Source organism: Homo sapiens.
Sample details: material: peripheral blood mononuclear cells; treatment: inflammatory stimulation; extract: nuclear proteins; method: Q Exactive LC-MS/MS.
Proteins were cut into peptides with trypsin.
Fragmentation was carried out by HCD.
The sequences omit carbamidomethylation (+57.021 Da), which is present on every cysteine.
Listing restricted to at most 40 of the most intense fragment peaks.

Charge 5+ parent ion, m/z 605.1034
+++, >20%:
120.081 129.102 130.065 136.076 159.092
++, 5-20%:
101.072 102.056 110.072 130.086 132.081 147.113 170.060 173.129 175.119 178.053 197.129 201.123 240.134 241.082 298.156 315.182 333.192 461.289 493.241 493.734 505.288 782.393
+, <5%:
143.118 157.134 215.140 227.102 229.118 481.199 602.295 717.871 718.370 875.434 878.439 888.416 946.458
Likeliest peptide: KEEEQKWKWWEEERYPEGIKWK
Certainty: 0.90
Other candidates: nothing close
Mods: none; Formula: C142H201N35O39; Monoisotopic mass: 3020.4821 Da; Mass error: -0.5 ppm; Explained intensity: 57%; Bonds covered: 6 of 21; Protein: DNA topoisomerase 1 (TOP1, P11387); Location: 197-218; Order taken from the database: K1-W9, E12-I19
Fragment matches:
* 129.102 = y1-H2O
* 159.092 = Imm-W
* 136.076 = Imm-Y
* 333.192 = y2
* 147.113 = y1
* 102.056 = Imm-E
* 130.086 = y1-NH3
* 240.134 = b2-H2O
* 782.393 = y12(2+)
* 101.072 = Imm-Q
* 315.182 = y2-H2O
* 461.289 = y3
* 875.434 = y13(2+)
* 718.370 = y11(2+) M+1
* 717.871 = y11(2+)